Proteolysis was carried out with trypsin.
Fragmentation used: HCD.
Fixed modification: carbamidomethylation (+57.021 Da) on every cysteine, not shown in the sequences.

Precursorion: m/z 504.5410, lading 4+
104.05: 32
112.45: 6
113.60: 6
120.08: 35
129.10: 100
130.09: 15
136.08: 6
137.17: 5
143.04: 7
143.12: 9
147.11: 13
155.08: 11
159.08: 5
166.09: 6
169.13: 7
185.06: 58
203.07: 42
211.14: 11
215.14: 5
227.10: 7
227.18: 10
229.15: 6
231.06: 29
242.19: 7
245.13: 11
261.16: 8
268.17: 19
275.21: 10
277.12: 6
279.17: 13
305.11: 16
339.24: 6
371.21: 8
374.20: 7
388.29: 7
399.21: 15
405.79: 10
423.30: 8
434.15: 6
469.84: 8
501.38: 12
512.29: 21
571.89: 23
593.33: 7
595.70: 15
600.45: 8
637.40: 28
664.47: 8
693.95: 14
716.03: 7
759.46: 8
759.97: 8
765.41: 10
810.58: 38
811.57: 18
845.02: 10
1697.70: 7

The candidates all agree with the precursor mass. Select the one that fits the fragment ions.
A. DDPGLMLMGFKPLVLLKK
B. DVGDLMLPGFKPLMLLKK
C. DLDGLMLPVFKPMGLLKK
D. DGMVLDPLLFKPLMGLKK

Answer: A
Matching b and y ions: 14 for A, 4 for B, 4 for C and 3 for D.

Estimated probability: 99%
What each peak is:
- y1-H2O, 129.10
- a2, 203.07
- y7, 810.58
- imm. F, 120.08
- imm. M, 104.05
- b2, 231.06
- y11 2+, 637.40
- y10 2+, 571.89
- int. PGLML, 512.29
- int. PGL, 268.17
- y1-NH3, 130.09
- y16 3+, 595.70
- int. PGLM, 399.21
- y12 2+, 693.95
- y1, 147.11
- y4, 501.38
- int. LM, 245.13
- int. PG, 155.08
- int. PL, 211.14
- y2, 275.21
- int. LL, 227.18
- y7 2+, 405.79
- int. PLVL, 423.30
- y5, 600.45
- y13 2+ M+1, 759.97
- y8 2+, 469.84
- y13 2+, 759.46
- int. PLVLLK, 664.47
- y3, 388.29
- int. KPL, 339.24